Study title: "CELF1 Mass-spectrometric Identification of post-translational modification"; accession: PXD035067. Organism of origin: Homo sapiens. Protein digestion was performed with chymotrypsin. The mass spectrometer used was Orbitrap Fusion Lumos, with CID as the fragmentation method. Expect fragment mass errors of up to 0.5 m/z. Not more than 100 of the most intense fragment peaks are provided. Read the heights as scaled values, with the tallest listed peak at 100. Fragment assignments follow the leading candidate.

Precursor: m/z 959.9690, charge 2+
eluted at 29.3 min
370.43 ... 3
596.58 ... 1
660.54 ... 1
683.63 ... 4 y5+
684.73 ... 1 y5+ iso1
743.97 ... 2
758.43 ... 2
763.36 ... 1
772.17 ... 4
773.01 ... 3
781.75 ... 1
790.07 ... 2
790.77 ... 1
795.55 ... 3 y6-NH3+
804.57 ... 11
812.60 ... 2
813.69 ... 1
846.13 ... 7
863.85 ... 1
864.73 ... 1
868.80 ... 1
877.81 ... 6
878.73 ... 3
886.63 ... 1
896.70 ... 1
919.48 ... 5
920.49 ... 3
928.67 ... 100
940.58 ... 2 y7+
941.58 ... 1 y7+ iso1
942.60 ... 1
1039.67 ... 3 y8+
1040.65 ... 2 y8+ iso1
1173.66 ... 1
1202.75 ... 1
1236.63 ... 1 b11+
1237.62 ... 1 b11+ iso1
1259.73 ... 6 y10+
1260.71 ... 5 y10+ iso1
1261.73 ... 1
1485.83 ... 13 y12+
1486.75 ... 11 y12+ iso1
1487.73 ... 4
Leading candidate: KSAM[Oxidation]PEGYVQERTIFF
Posterior probability: 99%
Modifications: oxidation on M4
Elemental formula: C87H131N21O26S
Calculated mass: 1917.9295 Da
Precursor mass error: -3.1 ppm
Backbone bonds with an ion: 5 of 15
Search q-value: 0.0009
Protein: Green fluorescent protein (GFP, P42212)
Neutral mass: 1917.923 Da
Stretches of unproven order: K1-M4, P5-E6, G7-Y8, Q10-E11, R12-F16